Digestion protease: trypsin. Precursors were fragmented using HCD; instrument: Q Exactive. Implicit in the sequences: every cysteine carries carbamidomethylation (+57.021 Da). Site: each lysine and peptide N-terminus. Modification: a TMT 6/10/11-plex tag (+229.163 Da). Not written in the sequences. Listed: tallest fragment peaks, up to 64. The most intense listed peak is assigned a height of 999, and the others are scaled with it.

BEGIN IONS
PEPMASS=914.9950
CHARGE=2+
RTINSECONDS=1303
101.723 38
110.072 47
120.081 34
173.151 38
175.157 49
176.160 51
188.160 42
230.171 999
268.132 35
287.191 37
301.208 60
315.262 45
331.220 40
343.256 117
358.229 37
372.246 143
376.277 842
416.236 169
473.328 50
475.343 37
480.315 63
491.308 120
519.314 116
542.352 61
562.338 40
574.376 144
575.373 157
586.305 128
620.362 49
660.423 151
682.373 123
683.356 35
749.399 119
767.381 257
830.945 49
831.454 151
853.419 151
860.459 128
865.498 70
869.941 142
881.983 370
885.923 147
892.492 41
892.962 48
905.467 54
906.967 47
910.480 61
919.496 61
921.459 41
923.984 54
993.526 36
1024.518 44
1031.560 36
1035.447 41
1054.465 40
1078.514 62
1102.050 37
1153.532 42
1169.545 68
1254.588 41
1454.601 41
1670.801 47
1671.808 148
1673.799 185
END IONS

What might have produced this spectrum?
1) LHSDIDSGDGNIK 99%

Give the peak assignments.
376.277 (y1), 660.423 (y4), 919.496 (y7), 343.256 (b1), 480.315 (b2), 682.373 (b4), 910.480 (b6), 1169.545 (b9), 315.262 (a1), 110.072 (imm H), 230.171 (cleaved tag)

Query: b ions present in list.
b1, b2, b4, b6 and b9.

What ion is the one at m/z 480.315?
Identity of m/z 480.315: b2 - the first 2 residues (LH), charge 1+.